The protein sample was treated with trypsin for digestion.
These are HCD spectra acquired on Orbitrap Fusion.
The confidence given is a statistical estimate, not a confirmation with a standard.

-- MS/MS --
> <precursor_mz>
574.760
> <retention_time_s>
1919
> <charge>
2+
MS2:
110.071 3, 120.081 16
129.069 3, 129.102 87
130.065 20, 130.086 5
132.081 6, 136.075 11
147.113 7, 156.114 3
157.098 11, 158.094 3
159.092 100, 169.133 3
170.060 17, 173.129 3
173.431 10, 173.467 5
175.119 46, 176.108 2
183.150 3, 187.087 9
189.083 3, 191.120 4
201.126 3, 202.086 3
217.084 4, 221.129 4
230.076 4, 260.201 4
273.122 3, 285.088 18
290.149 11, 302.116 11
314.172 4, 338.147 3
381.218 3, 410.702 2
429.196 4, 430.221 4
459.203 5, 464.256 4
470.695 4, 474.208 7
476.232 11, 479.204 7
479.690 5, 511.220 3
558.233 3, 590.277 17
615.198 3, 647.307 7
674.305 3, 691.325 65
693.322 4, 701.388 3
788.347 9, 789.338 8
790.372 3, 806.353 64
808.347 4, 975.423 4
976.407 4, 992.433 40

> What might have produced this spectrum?
GVWDTNWDR
Certainty: very strong
Runners-up: -

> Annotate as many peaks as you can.
129.102 -> a_2 | 157.098 -> b_2 | 158.094 -> y_1-NH3 | 159.092 -> Imm-W | 175.119 -> y_1 | 217.084 -> int. DT | 273.122 -> y_2-NH3 | 290.149 -> y_2 | 302.116 -> int. WD | 459.203 -> y_3-NH3 | 476.232 -> y_3 | 590.277 -> y_4 | 674.305 -> y_5-NH3 | 691.325 -> y_5 | 788.347 -> y_6-H2O | 789.338 -> y_6-NH3 | 806.353 -> y_6 | 992.433 -> y_7

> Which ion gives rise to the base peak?
For m/z 159.092, the assignment is Imm-W: the immonium ion of tryptophan.